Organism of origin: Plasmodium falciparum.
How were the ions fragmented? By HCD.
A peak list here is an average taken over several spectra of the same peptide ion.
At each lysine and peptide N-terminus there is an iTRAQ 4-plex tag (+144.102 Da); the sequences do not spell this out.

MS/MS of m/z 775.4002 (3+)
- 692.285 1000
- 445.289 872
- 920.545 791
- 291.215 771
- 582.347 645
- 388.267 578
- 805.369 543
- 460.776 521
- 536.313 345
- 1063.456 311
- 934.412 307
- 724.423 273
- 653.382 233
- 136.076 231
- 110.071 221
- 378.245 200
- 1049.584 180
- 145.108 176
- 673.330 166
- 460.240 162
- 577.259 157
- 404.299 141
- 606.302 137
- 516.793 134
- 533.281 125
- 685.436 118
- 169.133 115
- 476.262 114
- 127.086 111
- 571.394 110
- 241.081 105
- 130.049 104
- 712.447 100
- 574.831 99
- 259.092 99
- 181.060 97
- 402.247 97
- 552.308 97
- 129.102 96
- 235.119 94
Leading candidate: DTSEDIEELVEPVAAHGPK
Est. probability: 0.99
PTMs: only the fixed ones
Chemical formula: C95[13C]6H162N24[15N]2O36
Theoretical neutral mass: 2323.1787 Da
Share of listed intensity explained: 75%
Cleavages seen: 14 of 18
Residues the ladder does not order: D1-E4, P12-V13
Ion assignments: b5+ (692.285); y3+ (445.289); y8+ (920.545); y1+ (291.215); y4+ (582.347); y2+ (388.267); b6+ (805.369); y8++ (460.776); b8+ (1063.456); b7+ (934.412); y6+ (724.423); y5+ (653.382); immonium H (110.071); y9+ (1049.584); tag ion (145.108); b4+ (577.259); internal PVAAHG (533.281); internal PVAAH (476.262); internal EE-H2O (241.081); y10++ (574.831); internal EE (259.092)